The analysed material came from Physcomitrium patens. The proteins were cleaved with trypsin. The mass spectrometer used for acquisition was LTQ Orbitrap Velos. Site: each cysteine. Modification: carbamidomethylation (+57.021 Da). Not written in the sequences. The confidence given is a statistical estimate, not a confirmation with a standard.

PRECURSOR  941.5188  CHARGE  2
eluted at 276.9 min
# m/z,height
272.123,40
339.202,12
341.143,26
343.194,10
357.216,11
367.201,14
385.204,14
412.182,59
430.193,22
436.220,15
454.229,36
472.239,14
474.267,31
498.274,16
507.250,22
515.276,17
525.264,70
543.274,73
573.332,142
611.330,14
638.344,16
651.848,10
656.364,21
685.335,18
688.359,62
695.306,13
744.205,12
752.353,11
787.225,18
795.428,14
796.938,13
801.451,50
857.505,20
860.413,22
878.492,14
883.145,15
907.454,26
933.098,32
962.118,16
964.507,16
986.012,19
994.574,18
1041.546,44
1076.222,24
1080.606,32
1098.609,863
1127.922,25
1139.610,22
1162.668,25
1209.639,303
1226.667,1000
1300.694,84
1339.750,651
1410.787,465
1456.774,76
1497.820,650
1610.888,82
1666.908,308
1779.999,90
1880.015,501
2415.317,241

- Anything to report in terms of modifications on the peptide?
  No, there is none to report.

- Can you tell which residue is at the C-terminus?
  R, arginine.

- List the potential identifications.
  {"EAALSAIQSPLLDVGIER": "99%"}

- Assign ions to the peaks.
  [(272.123, "b3"), (343.194, "int. AALS"), (385.204, "b4"), (454.229, "b5-H2O"), (472.239, "b5"), (474.267, "y4"), (515.276, "a6"), (525.264, "b6-H2O"), (543.274, "b6"), (573.332, "y5"), (638.344, "b7-H2O"), (656.364, "b7"), (688.359, "y6"), (1080.606, "y10-H2O"), (1098.609, "y10"), (1209.639, "y11-NH3"), (1226.667, "y11"), (1339.750, "y12"), (1410.787, "y13"), (1497.820, "y14")]